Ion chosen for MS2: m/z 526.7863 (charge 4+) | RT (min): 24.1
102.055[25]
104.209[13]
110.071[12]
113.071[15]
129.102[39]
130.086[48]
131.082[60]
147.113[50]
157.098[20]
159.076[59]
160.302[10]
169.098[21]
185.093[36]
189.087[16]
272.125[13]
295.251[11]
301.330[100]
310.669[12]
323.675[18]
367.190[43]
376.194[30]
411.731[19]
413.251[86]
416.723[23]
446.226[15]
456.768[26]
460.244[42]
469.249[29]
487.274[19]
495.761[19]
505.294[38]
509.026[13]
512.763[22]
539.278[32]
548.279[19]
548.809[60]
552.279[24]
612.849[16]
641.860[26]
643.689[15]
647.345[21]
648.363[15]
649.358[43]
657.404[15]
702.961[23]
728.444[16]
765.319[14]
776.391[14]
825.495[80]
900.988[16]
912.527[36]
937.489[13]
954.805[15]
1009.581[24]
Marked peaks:
m/z 110.071: Imm-H
m/z 129.102: y_1-H2O
m/z 130.086: y_1-NH3
m/z 131.082: a_2
m/z 147.113: y_1
m/z 157.098: internal-SP-CO
m/z 159.076: b_2
m/z 169.098: internal-PA
m/z 185.093: internal-SP
m/z 189.087: internal-TS
m/z 272.125: internal-SPS
m/z 310.669: b_6++
m/z 413.251: y_8++
m/z 446.226: b_9-H2O++
m/z 456.768: y_9++
m/z 469.249: internal-PAGRS
m/z 487.274: y_19++++
m/z 495.761: b_10-H2O++
m/z 505.294: y_10++
m/z 509.026: y_20++++
m/z 539.278: b_11-H2O++
m/z 548.279: b_11++
m/z 548.809: y_11++
m/z 641.860: y_13++
m/z 649.358: y_19+++
m/z 657.404: y_6
m/z 728.444: y_7
m/z 825.495: y_8
m/z 912.527: y_9
m/z 1009.581: y_10
Suggested sequence: ASPARHTTSVSPSPAGRSPLK
ID confidence: 99%
Runners-up: none
Theoretical neutral mass: 2103.1185 Da; Precursor error: -1.1 ppm; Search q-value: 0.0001; Protein match: Dedicator of cytokinesis protein 4 (Dock4, P59764); Order taken from the database: P3-H6, S9-V10, G16-L20

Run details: The sample derives from Mus musculus. The sample: strain: C57BL/10J; extract: SDS lysate, MED FASP LysC and trypsin digest. Digested with trypsin. The instrument in this experiment was Q Exactive HF; ions were fragmented by HCD.